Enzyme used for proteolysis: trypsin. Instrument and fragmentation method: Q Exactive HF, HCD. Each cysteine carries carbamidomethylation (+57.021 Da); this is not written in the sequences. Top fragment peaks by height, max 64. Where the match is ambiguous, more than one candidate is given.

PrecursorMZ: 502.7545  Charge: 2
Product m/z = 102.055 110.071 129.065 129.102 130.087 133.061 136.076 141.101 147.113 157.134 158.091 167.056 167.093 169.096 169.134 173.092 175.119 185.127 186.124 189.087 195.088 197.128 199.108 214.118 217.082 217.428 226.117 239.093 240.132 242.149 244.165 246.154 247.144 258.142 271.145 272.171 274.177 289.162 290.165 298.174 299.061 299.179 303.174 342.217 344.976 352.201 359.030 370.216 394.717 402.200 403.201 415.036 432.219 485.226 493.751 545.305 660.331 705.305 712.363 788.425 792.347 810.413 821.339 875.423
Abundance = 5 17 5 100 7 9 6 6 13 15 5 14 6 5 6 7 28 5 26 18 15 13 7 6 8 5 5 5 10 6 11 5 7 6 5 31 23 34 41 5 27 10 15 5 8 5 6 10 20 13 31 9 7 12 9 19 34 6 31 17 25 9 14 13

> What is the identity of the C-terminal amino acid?
Arginine (R)

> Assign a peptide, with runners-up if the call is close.
SEKDLEQR
Certainty: secure

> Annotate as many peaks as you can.
* 660.331 = y5
* 175.119 = y1
* 394.717 = y6^2
* 545.305 = y4
* 189.087 = a2
* 788.425 = y6
* 303.174 = y2
* 493.751 = precursor-H2O^2
* 217.082 = b2
* 432.219 = y3
* 102.055 = E immonium
* 158.091 = y1-NH3

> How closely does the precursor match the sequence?
The calculated m/z is 502.7540, so the error is +1.0 ppm.

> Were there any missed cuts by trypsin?
1 in total, after K3.

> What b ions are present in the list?
b2.

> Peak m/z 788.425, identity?
At m/z 788.425 the ion is y6, which denotes the last 6 residues (KDLEQR), charge 1+.